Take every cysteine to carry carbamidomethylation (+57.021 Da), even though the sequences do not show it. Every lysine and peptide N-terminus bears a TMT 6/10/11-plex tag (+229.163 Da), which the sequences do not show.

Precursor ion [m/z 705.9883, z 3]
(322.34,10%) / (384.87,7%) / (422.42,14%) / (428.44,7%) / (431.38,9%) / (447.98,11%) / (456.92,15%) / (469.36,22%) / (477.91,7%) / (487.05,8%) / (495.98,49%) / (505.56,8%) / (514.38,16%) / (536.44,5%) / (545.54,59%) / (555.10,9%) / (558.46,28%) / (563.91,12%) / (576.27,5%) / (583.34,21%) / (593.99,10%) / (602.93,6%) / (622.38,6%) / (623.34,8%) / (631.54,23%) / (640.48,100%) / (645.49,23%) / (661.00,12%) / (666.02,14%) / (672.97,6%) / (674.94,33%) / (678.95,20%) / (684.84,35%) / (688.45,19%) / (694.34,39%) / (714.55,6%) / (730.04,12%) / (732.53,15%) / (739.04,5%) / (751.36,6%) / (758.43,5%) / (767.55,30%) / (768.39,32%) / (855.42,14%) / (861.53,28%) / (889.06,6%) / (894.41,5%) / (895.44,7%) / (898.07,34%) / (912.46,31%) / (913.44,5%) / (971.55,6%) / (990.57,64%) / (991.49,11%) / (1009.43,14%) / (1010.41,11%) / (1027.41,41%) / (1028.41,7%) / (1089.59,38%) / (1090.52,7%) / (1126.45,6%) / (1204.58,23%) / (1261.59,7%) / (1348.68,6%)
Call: AGSISSEEVDGSQGNM[+15.9949]M[+15.9949]R (99%)
Calculated mass: 2114.9411 Da
Intensity explained: 82%
Bonds covered: 14 of 17
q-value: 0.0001
Protein match: Biorientation of chromosomes in cell division protein 1-like 1 (BOD1L1, Q8NFC6)
Stretches of unproven order: A1-I4
Interpreted peaks: y2 at 322.34, y6(2+) at 384.87, b7(2+) at 431.38, y8(2+) at 456.92, y3 at 469.36, b8(2+) at 495.98, y9(2+) at 514.38, b9-H2O(2+) at 536.44, b9(2+) at 545.54, b4 at 558.46, y10(2+) at 563.91, y4 at 583.34, b10-H2O(2+) at 593.99, b10(2+) at 602.93, y5-NH3 at 623.34, b11(2+) at 631.54, y5 at 640.48, b5 at 645.49, b12-H2O(2+) at 666.02, b12(2+) at 674.94, b6-H2O at 714.55, b13-H2O(2+) at 730.04, b6 at 732.53, b13(2+) at 739.04, y6-NH3 at 751.36, b14-H2O(2+) at 758.43, b14(2+) at 767.55, y6 at 768.39, y7 at 855.42, b7 at 861.53, b16-H2O(2+) at 889.06, y8-H2O at 894.41, y8-NH3 at 895.44, b16(2+) at 898.07, y8 at 912.46, y8 iso1 at 913.44, b17(2+) at 971.55, b8 at 990.57, b8 iso1 at 991.49, y9-H2O at 1009.43, y9-H2O iso1 at 1010.41, y9 at 1027.41, y9 iso1 at 1028.41, b9 at 1089.59, b9 iso1 at 1090.52, y10 at 1126.45, b10 at 1204.58, b11 at 1261.59, b12 at 1348.68

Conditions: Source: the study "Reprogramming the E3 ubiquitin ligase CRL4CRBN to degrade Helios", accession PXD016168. Sample organism: Homo sapiens. Sample conditions: run type: fraction series; strain: Jurkat; material: cells; health: T-cell acute lymphoblastic leukemia cell line; time: 4 hours; tmt channels: vehicle (DMSO) x3, ALV1 1 µM, ALV2 1 µM; fraction: 6. Cleavage enzyme: trypsin. Note that the data were acquired on Orbitrap Fusion Lumos with CID fragmentation. MS2 resolution: low (0.5 m/z tolerance).